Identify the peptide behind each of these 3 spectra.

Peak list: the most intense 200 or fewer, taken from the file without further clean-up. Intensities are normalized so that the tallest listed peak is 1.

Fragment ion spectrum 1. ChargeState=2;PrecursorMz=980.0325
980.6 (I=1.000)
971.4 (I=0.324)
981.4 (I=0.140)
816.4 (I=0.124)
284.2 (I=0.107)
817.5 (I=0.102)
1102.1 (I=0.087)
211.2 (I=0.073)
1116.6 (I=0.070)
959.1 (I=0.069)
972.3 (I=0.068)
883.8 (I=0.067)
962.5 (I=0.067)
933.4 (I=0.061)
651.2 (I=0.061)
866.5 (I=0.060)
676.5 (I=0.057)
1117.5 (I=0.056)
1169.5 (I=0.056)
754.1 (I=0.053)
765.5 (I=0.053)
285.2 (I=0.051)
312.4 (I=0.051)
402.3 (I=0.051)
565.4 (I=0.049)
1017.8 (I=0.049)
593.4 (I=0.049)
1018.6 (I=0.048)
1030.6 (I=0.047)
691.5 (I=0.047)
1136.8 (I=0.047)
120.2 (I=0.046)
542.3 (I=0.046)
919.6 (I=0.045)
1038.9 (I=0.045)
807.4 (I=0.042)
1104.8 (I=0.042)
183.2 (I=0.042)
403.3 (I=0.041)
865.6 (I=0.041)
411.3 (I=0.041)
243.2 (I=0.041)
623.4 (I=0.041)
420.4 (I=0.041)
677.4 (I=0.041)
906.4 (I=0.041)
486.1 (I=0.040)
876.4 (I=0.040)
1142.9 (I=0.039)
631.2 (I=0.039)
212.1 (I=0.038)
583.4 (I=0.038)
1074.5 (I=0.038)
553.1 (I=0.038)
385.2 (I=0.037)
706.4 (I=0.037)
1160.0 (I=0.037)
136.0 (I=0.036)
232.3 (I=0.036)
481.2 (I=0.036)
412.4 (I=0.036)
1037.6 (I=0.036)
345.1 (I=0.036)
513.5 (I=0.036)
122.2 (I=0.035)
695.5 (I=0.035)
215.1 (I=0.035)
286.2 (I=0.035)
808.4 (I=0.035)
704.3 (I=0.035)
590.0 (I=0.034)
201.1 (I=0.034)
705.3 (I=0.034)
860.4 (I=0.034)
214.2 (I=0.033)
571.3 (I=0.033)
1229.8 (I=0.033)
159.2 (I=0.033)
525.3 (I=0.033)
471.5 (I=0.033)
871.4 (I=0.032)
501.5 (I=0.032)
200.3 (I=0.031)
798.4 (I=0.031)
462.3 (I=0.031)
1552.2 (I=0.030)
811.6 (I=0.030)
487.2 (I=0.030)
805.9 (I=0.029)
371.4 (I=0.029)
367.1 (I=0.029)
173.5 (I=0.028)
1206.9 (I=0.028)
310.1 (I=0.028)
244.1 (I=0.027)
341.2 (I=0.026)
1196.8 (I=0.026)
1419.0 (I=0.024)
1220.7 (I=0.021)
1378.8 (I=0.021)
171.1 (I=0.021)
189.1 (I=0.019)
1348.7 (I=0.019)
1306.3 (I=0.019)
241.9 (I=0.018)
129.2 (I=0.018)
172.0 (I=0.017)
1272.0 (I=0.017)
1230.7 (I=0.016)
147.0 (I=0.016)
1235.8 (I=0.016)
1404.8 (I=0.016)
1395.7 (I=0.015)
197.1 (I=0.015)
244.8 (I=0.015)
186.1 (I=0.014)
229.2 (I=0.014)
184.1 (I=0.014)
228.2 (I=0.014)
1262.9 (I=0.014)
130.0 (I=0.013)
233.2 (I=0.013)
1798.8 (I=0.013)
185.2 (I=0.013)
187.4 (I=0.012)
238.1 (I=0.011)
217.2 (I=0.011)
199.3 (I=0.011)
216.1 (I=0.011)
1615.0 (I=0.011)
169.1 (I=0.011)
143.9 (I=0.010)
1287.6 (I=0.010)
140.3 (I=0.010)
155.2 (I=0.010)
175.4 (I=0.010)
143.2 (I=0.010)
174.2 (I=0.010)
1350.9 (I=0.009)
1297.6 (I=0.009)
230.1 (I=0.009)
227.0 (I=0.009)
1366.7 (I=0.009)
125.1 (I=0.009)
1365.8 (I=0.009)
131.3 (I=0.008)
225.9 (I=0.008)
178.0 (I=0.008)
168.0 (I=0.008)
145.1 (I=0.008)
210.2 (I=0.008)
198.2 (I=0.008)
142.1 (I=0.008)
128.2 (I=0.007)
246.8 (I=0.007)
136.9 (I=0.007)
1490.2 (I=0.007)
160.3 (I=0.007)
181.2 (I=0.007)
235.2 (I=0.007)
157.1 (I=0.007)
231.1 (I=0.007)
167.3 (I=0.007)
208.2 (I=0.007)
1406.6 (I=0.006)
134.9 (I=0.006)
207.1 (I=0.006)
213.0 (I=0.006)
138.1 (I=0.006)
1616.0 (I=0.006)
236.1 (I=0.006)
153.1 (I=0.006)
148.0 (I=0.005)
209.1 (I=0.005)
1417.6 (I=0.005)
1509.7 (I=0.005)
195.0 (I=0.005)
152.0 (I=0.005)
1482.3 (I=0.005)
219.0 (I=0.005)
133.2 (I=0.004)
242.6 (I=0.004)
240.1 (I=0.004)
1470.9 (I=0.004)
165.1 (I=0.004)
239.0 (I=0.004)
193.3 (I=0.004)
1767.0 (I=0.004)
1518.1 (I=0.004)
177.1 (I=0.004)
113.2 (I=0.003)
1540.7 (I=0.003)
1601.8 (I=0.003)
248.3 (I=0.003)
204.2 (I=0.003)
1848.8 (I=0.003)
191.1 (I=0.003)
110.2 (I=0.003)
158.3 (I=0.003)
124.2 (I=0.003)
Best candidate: LSNQVSTIVSLLSTLC[+125.0477]R
Confidence in the match: 90%
Fragment matches:
p-H2O^2+ 971.4
y9 1116.6
y9 iso1 1117.5
y8 1017.8
b5 542.3
b2-H2O 183.2
y2-H2O 385.2
y5 704.3
b2 201.1
y10 1229.8
b5-NH3 525.3
y10 iso1 1230.7
y1-H2O 157.1

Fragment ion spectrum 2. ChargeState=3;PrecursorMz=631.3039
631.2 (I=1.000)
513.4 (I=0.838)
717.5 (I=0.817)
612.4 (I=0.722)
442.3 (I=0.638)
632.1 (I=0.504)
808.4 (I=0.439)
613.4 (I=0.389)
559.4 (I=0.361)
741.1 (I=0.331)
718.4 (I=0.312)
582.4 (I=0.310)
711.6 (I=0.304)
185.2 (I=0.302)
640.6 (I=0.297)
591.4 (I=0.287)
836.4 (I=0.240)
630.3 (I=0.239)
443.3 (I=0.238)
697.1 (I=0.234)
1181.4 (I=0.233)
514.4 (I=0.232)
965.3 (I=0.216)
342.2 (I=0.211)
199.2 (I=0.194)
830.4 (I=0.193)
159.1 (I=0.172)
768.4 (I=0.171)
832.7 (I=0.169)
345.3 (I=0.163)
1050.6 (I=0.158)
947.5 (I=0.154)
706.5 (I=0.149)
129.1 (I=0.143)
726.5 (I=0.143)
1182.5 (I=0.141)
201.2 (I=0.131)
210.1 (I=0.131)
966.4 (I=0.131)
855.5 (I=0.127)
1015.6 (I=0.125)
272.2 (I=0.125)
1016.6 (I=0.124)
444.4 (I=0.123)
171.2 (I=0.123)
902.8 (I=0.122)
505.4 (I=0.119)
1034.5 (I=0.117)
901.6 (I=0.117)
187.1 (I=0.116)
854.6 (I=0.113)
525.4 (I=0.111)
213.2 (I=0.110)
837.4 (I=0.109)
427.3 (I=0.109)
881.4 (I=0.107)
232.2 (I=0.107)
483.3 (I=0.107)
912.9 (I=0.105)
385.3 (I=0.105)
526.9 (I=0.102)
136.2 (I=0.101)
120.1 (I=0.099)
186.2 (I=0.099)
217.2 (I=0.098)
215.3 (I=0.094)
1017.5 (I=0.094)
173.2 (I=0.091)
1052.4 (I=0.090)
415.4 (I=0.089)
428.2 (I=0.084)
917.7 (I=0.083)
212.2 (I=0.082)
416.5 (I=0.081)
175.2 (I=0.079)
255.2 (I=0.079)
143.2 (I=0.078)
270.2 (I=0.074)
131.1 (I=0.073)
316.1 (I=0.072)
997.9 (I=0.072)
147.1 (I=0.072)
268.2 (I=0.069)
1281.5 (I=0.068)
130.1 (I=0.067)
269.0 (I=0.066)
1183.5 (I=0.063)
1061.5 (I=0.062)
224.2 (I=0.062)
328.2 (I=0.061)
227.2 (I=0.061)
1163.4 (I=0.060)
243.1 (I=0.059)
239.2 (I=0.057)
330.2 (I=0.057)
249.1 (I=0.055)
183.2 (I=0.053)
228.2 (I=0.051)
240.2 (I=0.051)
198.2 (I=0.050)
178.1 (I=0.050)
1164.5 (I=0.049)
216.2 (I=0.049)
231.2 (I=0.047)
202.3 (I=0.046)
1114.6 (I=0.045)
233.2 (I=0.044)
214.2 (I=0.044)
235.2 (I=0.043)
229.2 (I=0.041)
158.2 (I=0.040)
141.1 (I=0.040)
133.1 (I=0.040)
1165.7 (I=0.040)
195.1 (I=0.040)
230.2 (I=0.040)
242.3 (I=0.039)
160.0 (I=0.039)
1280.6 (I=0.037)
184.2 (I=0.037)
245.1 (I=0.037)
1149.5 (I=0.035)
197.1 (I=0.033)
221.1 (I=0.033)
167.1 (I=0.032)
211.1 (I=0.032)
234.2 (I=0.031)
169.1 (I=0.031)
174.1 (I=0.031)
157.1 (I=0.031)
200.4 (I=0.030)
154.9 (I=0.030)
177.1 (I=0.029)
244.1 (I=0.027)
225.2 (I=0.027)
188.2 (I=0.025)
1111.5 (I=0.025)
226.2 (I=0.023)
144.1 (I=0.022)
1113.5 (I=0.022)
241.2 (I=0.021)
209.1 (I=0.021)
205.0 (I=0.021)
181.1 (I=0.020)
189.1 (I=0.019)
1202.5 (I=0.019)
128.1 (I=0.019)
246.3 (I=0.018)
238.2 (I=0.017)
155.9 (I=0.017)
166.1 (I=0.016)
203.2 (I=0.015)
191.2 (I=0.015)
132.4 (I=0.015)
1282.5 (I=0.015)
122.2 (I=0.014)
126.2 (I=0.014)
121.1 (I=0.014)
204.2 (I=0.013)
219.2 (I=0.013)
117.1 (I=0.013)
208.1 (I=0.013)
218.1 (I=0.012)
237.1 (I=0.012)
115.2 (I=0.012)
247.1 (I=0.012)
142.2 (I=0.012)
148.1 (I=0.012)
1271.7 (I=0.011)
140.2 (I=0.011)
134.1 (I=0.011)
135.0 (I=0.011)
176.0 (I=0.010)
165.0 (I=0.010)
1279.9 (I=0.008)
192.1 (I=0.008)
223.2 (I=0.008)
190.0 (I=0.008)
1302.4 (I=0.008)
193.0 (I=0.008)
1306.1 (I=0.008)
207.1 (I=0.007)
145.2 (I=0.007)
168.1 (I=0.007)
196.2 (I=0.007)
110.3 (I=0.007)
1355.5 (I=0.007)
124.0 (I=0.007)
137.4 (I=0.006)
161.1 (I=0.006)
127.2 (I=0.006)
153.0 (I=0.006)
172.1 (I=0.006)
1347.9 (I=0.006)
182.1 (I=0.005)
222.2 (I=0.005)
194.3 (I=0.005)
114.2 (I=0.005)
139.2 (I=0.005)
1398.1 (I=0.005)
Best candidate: GQDHC[+125.0477]GIESEVVAGIPR
Confidence in the match: 90%
Fragment matches:
y5 513.4
y6 612.4
y4 442.3
b10-H2O^2+ 582.4
y7 711.6
b11^2+ 640.6
b10^2+ 591.4
b7 836.4
y4 iso1 443.3
b10 1181.4
y5 iso1 514.4
b10 iso1 1182.5
y2 272.2
b7 iso1 837.4
b8^2+ 483.3
y3 385.3
b9^2+ 526.9
b9 1052.4
y1 175.2
y2-NH3 255.2
b11 1280.6
b2-NH3 169.1
y1-H2O 157.1

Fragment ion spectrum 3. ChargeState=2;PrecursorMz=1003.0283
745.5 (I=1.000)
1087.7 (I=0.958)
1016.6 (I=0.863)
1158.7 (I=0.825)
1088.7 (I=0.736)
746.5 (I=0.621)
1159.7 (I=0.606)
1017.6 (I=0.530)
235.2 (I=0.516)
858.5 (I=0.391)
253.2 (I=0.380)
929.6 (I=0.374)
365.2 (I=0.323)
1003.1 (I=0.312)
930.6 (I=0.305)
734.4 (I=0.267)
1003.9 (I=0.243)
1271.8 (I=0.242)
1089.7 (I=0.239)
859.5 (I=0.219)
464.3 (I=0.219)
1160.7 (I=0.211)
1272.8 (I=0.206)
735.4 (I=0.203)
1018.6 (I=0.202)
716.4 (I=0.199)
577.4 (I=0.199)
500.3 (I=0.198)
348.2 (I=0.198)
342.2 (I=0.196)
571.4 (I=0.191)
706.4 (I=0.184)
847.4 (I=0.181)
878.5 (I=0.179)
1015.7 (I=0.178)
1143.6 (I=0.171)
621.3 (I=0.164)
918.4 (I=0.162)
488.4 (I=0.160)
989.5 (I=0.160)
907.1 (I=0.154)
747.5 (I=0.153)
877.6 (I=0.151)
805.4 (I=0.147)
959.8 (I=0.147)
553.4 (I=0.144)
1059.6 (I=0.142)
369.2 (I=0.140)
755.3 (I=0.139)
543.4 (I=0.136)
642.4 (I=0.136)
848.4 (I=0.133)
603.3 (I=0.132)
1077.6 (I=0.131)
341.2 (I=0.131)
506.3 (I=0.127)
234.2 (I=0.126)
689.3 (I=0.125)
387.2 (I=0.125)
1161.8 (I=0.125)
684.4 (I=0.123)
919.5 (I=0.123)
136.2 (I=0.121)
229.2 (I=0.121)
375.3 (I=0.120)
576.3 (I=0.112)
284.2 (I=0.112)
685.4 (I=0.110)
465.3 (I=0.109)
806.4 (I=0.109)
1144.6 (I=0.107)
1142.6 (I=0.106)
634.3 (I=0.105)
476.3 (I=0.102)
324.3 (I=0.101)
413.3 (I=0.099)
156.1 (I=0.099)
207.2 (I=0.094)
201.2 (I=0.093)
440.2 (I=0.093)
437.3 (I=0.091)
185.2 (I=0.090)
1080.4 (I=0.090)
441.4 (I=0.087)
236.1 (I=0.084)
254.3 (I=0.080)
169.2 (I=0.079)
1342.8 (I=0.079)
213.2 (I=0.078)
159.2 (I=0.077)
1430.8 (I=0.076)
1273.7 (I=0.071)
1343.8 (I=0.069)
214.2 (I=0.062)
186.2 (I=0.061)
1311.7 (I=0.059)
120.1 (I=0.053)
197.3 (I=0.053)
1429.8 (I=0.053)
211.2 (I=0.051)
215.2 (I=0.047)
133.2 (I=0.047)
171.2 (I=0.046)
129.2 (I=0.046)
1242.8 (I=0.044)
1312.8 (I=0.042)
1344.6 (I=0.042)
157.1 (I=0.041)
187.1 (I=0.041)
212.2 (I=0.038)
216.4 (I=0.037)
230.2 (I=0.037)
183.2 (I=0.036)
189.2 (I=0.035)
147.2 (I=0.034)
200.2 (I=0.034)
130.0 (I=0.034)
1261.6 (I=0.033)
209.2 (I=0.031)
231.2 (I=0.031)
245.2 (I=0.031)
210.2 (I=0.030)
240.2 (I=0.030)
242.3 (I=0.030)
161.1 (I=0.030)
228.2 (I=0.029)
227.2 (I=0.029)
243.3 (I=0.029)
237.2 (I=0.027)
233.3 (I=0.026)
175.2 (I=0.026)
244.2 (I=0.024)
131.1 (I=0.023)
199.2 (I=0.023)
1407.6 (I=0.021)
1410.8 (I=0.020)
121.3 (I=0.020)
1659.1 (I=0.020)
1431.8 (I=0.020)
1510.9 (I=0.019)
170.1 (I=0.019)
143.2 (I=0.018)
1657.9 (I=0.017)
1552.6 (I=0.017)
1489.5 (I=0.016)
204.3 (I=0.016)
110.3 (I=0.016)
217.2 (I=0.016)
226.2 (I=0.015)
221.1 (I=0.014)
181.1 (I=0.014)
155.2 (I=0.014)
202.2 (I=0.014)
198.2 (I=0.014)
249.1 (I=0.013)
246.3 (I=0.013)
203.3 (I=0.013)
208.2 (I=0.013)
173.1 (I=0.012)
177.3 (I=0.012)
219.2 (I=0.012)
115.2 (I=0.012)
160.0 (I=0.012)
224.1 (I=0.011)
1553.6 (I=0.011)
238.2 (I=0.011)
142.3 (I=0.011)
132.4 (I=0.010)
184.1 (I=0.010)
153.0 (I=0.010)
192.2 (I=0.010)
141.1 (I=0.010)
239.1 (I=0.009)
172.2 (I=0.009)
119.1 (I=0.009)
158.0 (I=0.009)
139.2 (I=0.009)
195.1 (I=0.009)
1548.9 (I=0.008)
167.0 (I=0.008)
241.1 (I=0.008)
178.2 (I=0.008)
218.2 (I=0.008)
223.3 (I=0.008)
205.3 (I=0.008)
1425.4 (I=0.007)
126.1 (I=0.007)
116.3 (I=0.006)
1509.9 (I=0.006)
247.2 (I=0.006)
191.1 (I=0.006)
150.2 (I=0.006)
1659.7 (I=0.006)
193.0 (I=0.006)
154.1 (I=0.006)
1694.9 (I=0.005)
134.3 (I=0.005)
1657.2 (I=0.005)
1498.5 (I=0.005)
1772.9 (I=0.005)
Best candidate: YAIC[+125.0477]SALAASALPALVMSK
Confidence in the match: 90%
Fragment matches:
y7 745.5
y11 1087.7
y10 1016.6
y12 1158.7
y11 iso1 1088.7
y7 iso1 746.5
y12 iso1 1159.7
y10 iso1 1017.6
b2 235.2
y8 858.5
y9 929.6
y3 365.2
b6 734.4
y13 1271.8
y8 iso1 859.5
y4 464.3
y13 iso1 1272.8
b6-H2O 716.4
y5 577.4
b3 348.2
a6 706.4
b7 847.4
b8 918.4
b9 989.5
y2 234.2
b4 576.3
a2 207.2
y14 1342.8
y14 iso1 1343.8
y15 1429.8
y1-H2O 129.2
b12-H2O 1242.8
y1 147.2

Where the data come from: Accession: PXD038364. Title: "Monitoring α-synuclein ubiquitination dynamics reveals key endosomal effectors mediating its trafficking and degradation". Organism: Homo sapiens. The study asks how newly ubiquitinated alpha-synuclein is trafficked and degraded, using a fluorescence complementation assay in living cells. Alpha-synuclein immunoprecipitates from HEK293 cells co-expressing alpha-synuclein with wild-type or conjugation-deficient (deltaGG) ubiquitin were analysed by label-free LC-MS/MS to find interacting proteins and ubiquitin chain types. Proteins were subjected to digestion with trypsin. Fragment tolerance: 0.5 m/z.